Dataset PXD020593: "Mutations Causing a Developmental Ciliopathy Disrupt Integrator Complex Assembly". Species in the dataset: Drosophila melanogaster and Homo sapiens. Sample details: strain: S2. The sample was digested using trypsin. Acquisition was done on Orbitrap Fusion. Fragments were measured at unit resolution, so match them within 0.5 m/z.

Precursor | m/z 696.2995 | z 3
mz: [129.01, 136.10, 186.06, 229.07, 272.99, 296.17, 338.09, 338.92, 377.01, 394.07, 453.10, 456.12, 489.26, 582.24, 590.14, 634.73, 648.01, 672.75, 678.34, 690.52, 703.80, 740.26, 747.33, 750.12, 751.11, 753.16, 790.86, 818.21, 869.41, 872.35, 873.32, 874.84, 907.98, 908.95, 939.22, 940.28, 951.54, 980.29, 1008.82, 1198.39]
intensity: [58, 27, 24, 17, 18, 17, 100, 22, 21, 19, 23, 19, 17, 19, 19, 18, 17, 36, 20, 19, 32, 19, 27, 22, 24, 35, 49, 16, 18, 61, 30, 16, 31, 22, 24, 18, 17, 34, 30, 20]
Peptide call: AGGSAYSSHASATADYHDYR
Probability correct: 99%
Other contenders: n/a
PTMs: none; Elemental formula: C88H123N27O33; Error: -0.5 ppm; Explained intensity: 72%; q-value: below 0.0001; Observed mass: 2085.877 Da; Order not fixed by the main ion series: S11-T13, A14-D15, Y19-R20
Interpreted peaks: y2 338.09, y15^2+ 872.35, b2 129.01, y14^2+ 790.86, y19^3+ 672.75, y5 753.16, y18^2+ 980.29, y12^2+ 703.80, y16^2+ 907.98, y19^2+ 1008.82, y13^2+ 747.33, imm(Y) 136.10, b3 186.06, y7 939.22, y3 453.10, y5^2+ 377.01, y10 1198.39, prec-H2O^3+ 690.52, b16-H2O^2+ 740.26, y4 590.14, y17^3+ 634.73, y7 M+1 940.28, b4 272.99, y17^2+ 951.54, b9 818.21